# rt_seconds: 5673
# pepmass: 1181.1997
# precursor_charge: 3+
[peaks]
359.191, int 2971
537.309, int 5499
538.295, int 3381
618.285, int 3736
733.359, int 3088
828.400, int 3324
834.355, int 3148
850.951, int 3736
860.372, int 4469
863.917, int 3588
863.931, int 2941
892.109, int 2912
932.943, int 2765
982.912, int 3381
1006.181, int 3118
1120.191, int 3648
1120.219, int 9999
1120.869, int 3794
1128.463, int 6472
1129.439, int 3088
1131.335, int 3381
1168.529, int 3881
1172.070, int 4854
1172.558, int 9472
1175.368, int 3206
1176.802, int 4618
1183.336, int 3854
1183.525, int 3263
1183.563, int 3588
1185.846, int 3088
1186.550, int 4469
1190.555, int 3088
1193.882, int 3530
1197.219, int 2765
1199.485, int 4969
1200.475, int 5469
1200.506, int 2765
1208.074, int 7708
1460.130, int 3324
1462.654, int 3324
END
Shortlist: no confident match
Measured neutral mass: 3540.577 Da

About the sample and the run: The sample originates from Homo sapiens. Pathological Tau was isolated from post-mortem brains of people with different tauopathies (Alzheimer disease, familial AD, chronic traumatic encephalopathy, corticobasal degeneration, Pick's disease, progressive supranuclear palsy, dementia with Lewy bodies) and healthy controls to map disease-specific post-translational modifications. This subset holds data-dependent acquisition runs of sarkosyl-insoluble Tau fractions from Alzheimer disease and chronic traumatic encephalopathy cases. Sample details: material: cerebral cortex; clinical group: chronic traumatic encephalopathy; extract: sarkosyl-insoluble fraction. Digestion: trypsin. Data acquired on timsTOF Pro.